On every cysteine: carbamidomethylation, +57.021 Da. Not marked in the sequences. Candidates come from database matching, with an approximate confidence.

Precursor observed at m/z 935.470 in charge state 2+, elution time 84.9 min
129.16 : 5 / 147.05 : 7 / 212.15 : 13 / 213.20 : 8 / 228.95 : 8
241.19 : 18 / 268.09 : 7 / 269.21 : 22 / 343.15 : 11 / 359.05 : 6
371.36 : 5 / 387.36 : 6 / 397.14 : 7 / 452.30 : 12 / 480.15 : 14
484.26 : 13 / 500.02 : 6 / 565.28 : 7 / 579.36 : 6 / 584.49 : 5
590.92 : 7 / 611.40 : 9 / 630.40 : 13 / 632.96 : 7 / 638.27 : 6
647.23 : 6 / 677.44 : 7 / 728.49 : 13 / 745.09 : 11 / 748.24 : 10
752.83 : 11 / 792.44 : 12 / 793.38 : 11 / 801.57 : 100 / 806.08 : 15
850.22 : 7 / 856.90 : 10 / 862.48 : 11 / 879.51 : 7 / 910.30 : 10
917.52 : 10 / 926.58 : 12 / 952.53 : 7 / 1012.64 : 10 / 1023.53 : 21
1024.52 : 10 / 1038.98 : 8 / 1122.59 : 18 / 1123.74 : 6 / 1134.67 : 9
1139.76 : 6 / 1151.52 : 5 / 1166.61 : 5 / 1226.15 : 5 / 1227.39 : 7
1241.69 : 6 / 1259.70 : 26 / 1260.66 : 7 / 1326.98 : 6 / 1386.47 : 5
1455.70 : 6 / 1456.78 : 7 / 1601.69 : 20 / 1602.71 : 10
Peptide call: [+26.0157]-IEPNMHVASFAYSHIK (0.85)
Modifications: an acetaldehyde adduct on the N-terminus | Calculated mass: 1868.9243 Da | Observed mass: 1868.925 Da | Order not fixed by the main ion series: I1-E2, S9-A11
Annotated peaks: [(801.57, "y14++"), (1259.70, "y11"), (269.21, "b2"), (1023.53, "y9"), (1601.69, "y14"), (241.19, "a2"), (1122.59, "y10"), (806.08, "b14++"), (480.15, "b4"), (630.40, "y11++ or y5-NH3"), (484.26, "y4"), (792.44, "y14-H2O++"), (452.30, "a4"), (926.58, "prec-H2O++"), (752.83, "y13++"), (862.48, "b15++"), (748.24, "b6"), (856.90, "y15-H2O++"), (1024.52, "y9 13C"), (1602.71, "y14 13C"), (611.40, "b5"), (1134.67, "b10-H2O"), (397.14, "y3"), (147.05, "y1"), (952.53, "y8"), (1456.78, "b13-NH3"), (1260.66, "y11 13C"), (1123.74, "y10 13C"), (647.23, "y5"), (1455.70, "b13-H2O"), (1241.69, "y11-H2O"), (1386.47, "b12"), (129.16, "y1-H2O")]

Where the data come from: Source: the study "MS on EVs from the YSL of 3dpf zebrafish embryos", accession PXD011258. The biological material was derived from Danio rerio. Sample conditions: material: extracellular vesicles. Cleavage enzyme: trypsin. Fragmentation was carried out by HCD, with LTQ Orbitrap as the instrument. Fragment tolerance: 0.5 m/z.